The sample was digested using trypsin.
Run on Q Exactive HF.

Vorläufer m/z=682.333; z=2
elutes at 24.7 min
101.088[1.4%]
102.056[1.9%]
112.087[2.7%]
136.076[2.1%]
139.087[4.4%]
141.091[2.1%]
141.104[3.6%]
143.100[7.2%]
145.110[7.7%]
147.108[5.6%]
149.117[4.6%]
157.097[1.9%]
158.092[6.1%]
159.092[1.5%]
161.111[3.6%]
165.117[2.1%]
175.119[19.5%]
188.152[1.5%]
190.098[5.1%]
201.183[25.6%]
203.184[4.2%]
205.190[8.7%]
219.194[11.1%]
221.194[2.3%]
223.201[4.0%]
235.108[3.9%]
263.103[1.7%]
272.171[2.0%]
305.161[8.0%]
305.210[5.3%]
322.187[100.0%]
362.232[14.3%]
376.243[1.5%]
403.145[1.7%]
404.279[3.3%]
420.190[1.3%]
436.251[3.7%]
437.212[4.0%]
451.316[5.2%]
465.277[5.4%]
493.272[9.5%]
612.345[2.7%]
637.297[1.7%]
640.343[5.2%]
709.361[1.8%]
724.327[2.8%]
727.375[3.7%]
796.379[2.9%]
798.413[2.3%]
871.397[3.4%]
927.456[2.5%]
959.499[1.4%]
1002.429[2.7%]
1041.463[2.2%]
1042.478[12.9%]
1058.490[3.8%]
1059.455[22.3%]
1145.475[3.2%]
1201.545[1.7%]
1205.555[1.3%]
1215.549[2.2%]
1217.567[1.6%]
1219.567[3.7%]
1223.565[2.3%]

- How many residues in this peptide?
  9 amino acid residues.

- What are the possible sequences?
  1. [+304.2054]-GMFSAEDFR: 99%

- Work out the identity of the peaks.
  y1 175.119
y2 322.187
y3 437.212
y5 637.297
y6 724.327
y7 871.397
y8 1002.429
b1 362.232
b2 493.272
b3 640.343
b4 727.375
b5 798.413
b6 927.456
b7 1042.478
y1-NH3 158.092
y2-NH3 305.161
y3-NH3 420.190
b4-H2O 709.361
a2 465.277
a3 612.345
int(FS) 235.108
int(DF) 263.103
int(SAED) 403.145
imm E 102.056
imm R-NH3 112.087
cleaved tag 305.210

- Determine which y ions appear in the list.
  y1, y2, y3, y5, y6, y7 and y8.

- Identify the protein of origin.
  V-ATPase 14 kDa subunit (A0A3Q1GVQ2), residues 91 to 99.

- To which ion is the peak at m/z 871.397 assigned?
  At m/z 871.397: y7, corresponding to the last 7 residues (FSAEDFR), charge 1+.

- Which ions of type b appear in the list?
  b1, b2, b3, b4, b5, b6 and b7.